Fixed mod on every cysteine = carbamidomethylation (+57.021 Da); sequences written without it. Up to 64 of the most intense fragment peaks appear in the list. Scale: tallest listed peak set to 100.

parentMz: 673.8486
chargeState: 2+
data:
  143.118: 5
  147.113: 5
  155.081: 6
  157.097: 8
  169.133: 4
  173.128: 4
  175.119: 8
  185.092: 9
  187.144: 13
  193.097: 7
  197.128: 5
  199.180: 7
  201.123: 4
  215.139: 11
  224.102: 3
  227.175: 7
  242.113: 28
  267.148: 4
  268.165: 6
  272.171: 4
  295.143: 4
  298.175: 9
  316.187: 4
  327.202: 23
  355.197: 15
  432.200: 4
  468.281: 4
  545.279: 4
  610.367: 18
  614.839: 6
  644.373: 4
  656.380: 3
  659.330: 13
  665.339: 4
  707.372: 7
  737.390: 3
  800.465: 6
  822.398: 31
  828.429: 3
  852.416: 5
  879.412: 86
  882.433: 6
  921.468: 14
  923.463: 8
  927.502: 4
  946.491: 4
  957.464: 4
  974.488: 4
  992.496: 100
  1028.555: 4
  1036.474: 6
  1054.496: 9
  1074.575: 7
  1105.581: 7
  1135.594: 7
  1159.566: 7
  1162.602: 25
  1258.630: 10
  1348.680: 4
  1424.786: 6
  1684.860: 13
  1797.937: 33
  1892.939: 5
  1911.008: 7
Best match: SPGILGYNICPR
Assignment confidence: firm, 99%
Other contenders: none found
Elemental formula: C59H95N17O17S | Mass error: +1.0 ppm | Organism: Homo sapiens | Neutral mass: 1345.683 Da | Order taken from the database: S1-P2, N8-I9
Ion assignments:
| m/z | ion |
|---|---|
| 175.12 | y1 |
| 272.17 | y2 |
| 432.20 | y3 |
| 659.33 | y5 |
| 822.40 | y6 |
| 879.41 | y7 |
| 992.50 | y8 |
| 1105.58 | y9 |
| 1162.60 | y10 |
| 185.09 | b2 |
| 242.11 | b3 |
| 355.20 | b4 |
| 468.28 | b5 |
| 224.10 | b3-H2O |
| 157.10 | a2 |
| 327.20 | a4 |
| 665.34 | prec-NH3++ |
| 155.08 | internal PG |
| 199.18 | internal IL-CO |
| 227.18 | internal IL |
| 268.17 | internal PGI |

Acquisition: Species of origin: Homo sapiens. Digestion: trypsin. Mass spectrometer used: Q Exactive.